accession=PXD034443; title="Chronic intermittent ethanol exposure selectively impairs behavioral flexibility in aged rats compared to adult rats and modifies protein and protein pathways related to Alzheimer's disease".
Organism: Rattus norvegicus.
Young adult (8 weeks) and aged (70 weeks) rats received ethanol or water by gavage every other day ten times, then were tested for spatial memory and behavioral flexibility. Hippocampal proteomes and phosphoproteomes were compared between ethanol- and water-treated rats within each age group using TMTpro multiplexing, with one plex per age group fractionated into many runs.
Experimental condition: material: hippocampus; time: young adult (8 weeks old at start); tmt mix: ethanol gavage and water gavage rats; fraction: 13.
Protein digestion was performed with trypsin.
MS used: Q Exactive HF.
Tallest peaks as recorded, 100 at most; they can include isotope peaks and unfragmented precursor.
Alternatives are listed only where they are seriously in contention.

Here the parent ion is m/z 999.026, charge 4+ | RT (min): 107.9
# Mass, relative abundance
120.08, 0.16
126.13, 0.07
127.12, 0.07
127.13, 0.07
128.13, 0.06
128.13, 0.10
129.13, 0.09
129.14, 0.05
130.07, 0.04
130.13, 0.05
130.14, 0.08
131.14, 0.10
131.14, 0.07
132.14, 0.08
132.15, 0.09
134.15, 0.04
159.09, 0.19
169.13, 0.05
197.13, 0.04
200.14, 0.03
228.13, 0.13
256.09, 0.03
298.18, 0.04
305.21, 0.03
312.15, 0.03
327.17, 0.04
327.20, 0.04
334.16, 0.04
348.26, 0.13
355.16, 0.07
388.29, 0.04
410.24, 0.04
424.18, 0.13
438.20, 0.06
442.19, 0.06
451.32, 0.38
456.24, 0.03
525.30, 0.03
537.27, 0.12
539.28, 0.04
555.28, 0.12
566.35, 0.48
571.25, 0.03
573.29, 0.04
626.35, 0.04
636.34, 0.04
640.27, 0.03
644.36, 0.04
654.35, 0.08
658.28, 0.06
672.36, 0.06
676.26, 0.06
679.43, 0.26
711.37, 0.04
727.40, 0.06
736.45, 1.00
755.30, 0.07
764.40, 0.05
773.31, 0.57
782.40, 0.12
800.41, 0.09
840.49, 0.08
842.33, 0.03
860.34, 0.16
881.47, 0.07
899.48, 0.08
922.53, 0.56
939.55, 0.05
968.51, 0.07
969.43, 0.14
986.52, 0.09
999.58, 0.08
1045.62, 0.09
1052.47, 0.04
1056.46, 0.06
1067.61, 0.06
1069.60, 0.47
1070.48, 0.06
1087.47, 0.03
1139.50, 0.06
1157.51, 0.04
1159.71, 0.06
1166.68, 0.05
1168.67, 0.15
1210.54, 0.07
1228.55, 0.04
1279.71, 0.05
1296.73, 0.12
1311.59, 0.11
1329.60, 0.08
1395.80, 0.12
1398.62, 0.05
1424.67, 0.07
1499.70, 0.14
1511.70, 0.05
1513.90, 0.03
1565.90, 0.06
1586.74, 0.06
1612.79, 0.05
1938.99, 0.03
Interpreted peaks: 451.32 (y1 +K(+304.21)), 566.35 (y2 +D), 679.43 (y3 +L), 736.45 (y4 +G), 922.53 (y5 +W), 1069.60 (y6 +F), 1168.67 (y7 +V), 1296.73 (y8 +Q), 1395.80 (y9 +V), 1565.90 (y11 +GI), 573.29 (b6), 672.36 (b7 +V), 800.41 (b9 +GA), 899.48 (b10 +V), 986.52 (b11 +S), 1279.71 (y8-NH3), 256.09 (b3-H2O), 355.16 (b4-H2O), 442.19 (b5-H2O), 555.28 (b6-H2O), 654.35 (b7-H2O), 711.37 (b8-H2O), 782.40 (b9-H2O), 881.47 (b10-H2O), 968.51 (b11-H2O), 644.36 (a7), 169.13 (int. PV-CO), 197.13 (int. PV), 200.14 (int. VQ-CO), 228.13 (int. VQ), 298.18 (int. PVT), 327.20 (int. VQV), 334.16 (int. FW), 424.18 (int. PPGGD), 456.24 (int. PVTSA), 571.25 (int. PPGGDF), 120.08 (F immonium), 159.09 (W immonium), 305.21 (cleaved tag), 126.13 (reporter), 127.12 (reporter), 127.13 (reporter), 128.13 (reporter), 128.13 (reporter), 129.13 (reporter), 129.14 (reporter), 130.13 (reporter), 130.14 (reporter), 131.14 (reporter), 131.14 (reporter), 132.14 (reporter), 132.15 (reporter), 134.15 (reporter)
What it could be: {"EGSVSIVGAVSPPGGDFSDPVTSATLGIVQVFWGLDK(+304.21)": "highly likely"}
Intensity explained: 66%; Bonds covered: 15 of 36; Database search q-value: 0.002; Measured neutral mass: 3992.075 Da; Order not shown by the fragments: E1-I6, G8-A9, P12-L26, G27-I28